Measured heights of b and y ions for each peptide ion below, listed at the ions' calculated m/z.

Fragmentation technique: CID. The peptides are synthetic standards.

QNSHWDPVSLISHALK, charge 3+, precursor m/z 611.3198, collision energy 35
260.197	2	y2
331.234	5	y3
334.708	7	y6^2
391.250	5	y7^2
433.183	5	b7^2
434.766	21	y8^2
468.293	19	y4
482.717	10	b8^2
526.233	10	b9^2
532.827	100	y10^2
555.325	38	y5
582.775	5	b10^2
590.340	10	y11^2
668.409	38	y6
683.380	17	y12^2
751.363	48	b13^2
751.909	26	y13^2
768.306	10	b6
781.493	21	y7
786.881	5	b14^2
795.425	17	y14^2
843.423	21	b15^2
852.447	5	y15^2
868.525	69	y8
964.427	2	b8
1064.646	10	y10

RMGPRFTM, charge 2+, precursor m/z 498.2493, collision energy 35
150.058	24	y1
221.615	6	b4^2
251.106	100	y2
288.149	12	b2
299.666	94	b5^2
345.170	18	b3
373.200	24	b6^2
423.724	59	b7^2
442.223	18	b4
598.324	6	b5
651.328	12	y5
708.350	65	y6
745.393	41	b6
839.390	65	y7
846.440	18	b7

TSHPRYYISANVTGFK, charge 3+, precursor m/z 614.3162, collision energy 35
290.154	2	b5^2
326.146	4	b3
351.203	1	y3
412.219	2	y8^2
452.250	3	y4
453.217	11	b7^2
468.761	1	y9^2
509.759	17	b8^2
550.293	2	y10^2
553.275	12	b9^2
579.300	4	b5
588.793	5	b10^2
645.815	4	b11^2
665.362	9	y6
695.349	4	b12^2
709.875	3	y12^2
736.399	8	y7
742.363	1	b6
745.873	2	b13^2
758.401	100	y13^2
774.384	3	b14^2
823.431	23	y8
826.931	28	y14^2
847.918	2	b15^2
870.447	1	y15^2
905.426	4	b7
936.515	4	y9
1018.510	3	b8

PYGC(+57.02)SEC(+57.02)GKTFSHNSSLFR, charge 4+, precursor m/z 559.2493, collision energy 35
261.123	9	b2
261.655	2	y4^2
318.145	2	b3
322.187	2	y2
430.722	6	y7^2
435.271	4	y3
441.898	1	y11^3
460.905	2	y12^3
474.238	5	y8^2
478.175	4	b4
504.540	14	b13^3
514.249	15	y13^3
522.303	12	y4
542.554	41	b14^3
547.773	8	y9^2
565.208	2	b5
571.565	3	b15^3
586.274	6	y15^3
598.296	8	y10^2
600.575	2	b16^3
609.336	22	y5
638.270	4	b17^3
639.617	12	y16^3
658.625	100	y17^3
662.344	3	y11^2
687.776	3	b12^2
690.855	10	y12^2
694.250	5	b6
712.979	76	y18^3
723.378	18	y6
756.306	7	b13^2
770.870	11	y13^2
835.391	4	y14^2
860.437	1	y7
878.907	11	y15^2
947.469	1	y8

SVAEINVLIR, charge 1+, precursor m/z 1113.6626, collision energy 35
387.187	4	b4
401.287	3	y3
500.355	12	y4
614.398	6	y5
713.383	17	b7
727.482	100	y6
826.467	6	b8
856.525	4	y7
927.562	4	y8
939.551	2	b9
1026.631	2	y9

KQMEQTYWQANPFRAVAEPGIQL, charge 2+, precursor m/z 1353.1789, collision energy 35
517.244	3	b4
527.319	100	y5
600.840	1	y11^2
645.302	3	b5
656.361	6	y6
727.398	3	y7
746.350	5	b6
826.467	1	y8
897.504	2	y9
904.930	1	b14^2
909.413	11	b7
940.449	2	b15^2
980.507	2	y17^2
989.983	10	b16^2
1025.502	10	b17^2
1053.605	13	y10
1090.023	51	b18^2
1095.493	15	b8
1138.549	12	b19^2
1159.582	7	y20^2
1167.060	15	b20^2
1200.674	7	y11
1223.551	91	b9
1225.102	4	y21^2
1287.632	61	b22^2
1294.589	18	b10
1297.726	82	y12

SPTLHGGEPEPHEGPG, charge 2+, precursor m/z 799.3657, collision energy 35
286.140	1	b3
359.156	5	y4
399.224	2	b4
496.215	4	y5
536.283	13	b5
593.304	92	b6
600.257	19	y12^2
620.291	17	b12^2
650.326	5	b7
656.799	15	y13^2
684.813	67	b13^2
707.323	17	y14^2
713.323	44	b14^2
755.850	6	y15^2
761.850	11	b15^2
779.368	57	b8
819.363	52	y8
876.421	1	b9
948.406	3	y9
1005.464	100	b10
1062.449	51	y11
1102.516	2	b11
1199.508	32	y12
1239.575	15	b12
1312.592	3	y13
1368.618	4	b13
1413.639	2	y14
1425.639	3	b14

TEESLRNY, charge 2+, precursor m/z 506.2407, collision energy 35
182.081	7	y1
231.098	47	b2
296.124	16	y2
358.682	1	b6^2
360.140	16	b3
391.196	3	y6^2
415.704	25	b7^2
447.172	7	b4
452.225	20	y3
455.717	4	y7^2
560.256	3	b5
565.309	11	y4
652.341	33	y5
716.357	23	b6
781.384	100	y6
830.400	13	b7
910.427	2	y7

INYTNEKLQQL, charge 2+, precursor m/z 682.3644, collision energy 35
228.134	15	b2
260.160	18	y2
388.219	6	y3
391.198	13	b3
487.269	1	y8^2
488.759	1	b8^2
492.245	9	b4
501.303	6	y4
552.788	9	b9^2
568.801	21	y9^2
606.288	7	b5
616.817	100	b10^2
625.822	15	y10^2
629.398	20	y5
735.331	18	b6
758.441	14	y6
863.426	12	b7
872.484	32	y7
973.531	39	y8
976.510	30	b8
1104.568	83	b9
1136.595	43	y9
1250.638	2	y10

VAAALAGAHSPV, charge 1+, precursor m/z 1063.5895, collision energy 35
439.230	2	y4
554.330	2	b7
567.289	2	y6
625.367	4	b8
638.326	2	y7
751.410	2	y8
762.426	26	b9
822.447	2	y9
849.458	100	b10
893.484	2	y10
946.510	4	b11
964.521	1	y11

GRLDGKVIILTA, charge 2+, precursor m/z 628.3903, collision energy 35
191.103	4	y2
214.130	4	b2
304.187	8	y3
314.182	1	b6^2
327.214	4	b3
363.716	4	b7^2
417.271	3	y4
420.259	30	b8^2
442.241	45	b4
476.801	87	b9^2
499.262	12	b5
530.355	3	y5
533.343	100	b10^2
583.866	96	b11^2
599.880	3	y11^2
726.426	21	b7
757.518	1	y7
814.540	14	y8
839.510	58	b8
952.594	55	b9
1042.651	3	y10
1065.678	10	b10